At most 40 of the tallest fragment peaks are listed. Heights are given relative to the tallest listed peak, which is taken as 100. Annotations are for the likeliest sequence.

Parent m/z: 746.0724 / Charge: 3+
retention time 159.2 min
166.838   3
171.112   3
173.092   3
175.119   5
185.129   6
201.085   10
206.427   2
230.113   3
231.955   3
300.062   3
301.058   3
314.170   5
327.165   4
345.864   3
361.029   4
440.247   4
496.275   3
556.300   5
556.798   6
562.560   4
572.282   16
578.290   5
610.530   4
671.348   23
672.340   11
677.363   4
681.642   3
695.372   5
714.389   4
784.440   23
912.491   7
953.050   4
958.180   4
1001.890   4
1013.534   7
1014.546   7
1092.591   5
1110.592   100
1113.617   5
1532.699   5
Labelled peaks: y9 (1110.59), y6 (784.44), y5 (671.35), y4 (572.28), b2 (201.09), y8+i (1014.55), y8 (1013.53), y7 (912.49), internal AL (185.13), y9-18 (1092.59), b3 (314.17), b7-18 (695.37), y1 (175.12), internal PTQL (440.25), internal PTQ (327.17), a2 (173.09), internal QT (230.11)
Proposed peptides:
- EALAQTVLAEVPTQLVSYFR via the M+1 peak (good, 90%)
Modified residues: none; Chemical formula: C102H163N25O31; Monoisotopic mass: 2234.1947 Da; Explained intensity: 71%

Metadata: The sample analysed here came from Homo sapiens. The sample: material: extracellular vesicles from monocyte-derived macrophages. For digestion, trypsin was used. The technique used to fragment the peptides was HCD.